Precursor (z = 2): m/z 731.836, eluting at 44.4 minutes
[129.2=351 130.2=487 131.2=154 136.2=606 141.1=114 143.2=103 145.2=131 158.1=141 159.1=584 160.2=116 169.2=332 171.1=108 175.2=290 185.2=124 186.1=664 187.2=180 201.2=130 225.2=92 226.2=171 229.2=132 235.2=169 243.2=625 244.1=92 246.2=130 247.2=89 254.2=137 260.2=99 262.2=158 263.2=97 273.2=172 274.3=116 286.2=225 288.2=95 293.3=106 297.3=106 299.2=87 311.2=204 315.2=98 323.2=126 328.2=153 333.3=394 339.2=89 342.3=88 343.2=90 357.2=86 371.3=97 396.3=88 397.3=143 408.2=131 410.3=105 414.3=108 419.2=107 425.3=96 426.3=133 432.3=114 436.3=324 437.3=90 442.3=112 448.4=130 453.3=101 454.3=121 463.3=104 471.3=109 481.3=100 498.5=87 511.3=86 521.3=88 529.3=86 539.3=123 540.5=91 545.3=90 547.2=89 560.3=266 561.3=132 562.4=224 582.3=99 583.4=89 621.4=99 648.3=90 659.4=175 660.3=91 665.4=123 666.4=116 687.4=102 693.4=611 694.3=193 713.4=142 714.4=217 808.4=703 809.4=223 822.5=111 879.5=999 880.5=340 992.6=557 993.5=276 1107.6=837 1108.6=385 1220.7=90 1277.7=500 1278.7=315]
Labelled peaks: y1 +R at 175.2, y2 +S at 262.2, y3 +A at 333.3, y4 +D at 448.4, y5 +N at 562.4, y6 +M at 693.4, y7 +D at 808.4, y8 +A at 879.5, y9 +L at 992.6, y10 +D at 1107.6, y11 +L at 1220.7, y12 +G at 1277.7, b2 +GQ at 186.1, b3 +G at 243.2, b5 +LD at 471.3, y3-18 at 315.2, b2-17 at 169.2, b3-18 at 225.2, b3-17 at 226.2, b4-17 at 339.2, b5-18 at 453.3, b5-17 at 454.3, a4 at 328.2, a2 or y1-17 at 158.1, y5-17 or y10-18(2+) at 545.3, y6 13C at 694.3, y7 13C at 809.4, y8 13C at 880.5, y9 13C at 993.5, y10 13C at 1108.6, y12 13C at 1278.7
Assignment: GQGLDLADMNDASR 99%
Modifications: none | Molecular formula: C57H95N19O24S | Matched intensity: 50% | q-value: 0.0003 | From protein: Ubiquitin-like domain-containing protein (Tb09.160.0370, Q38G04) | Protein positions: 45-58 | Protein's organism: Trypanosoma brucei

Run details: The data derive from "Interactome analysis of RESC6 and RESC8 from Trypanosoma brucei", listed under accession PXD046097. Biological source: Trypanosoma brucei. The sample: strain: procyclic form 29-13; material: mitochondrial extract; extract: streptavidin pulldown of biotinylated proteins; genotype: RESC6-TurboID, RESC14 RNAi. Protein cleavage by trypsin. Tandem mass spectra were obtained on Orbitrap Fusion Lumos by means of HCD fragmentation. The fragment scans are low resolution (about ±0.5 m/z).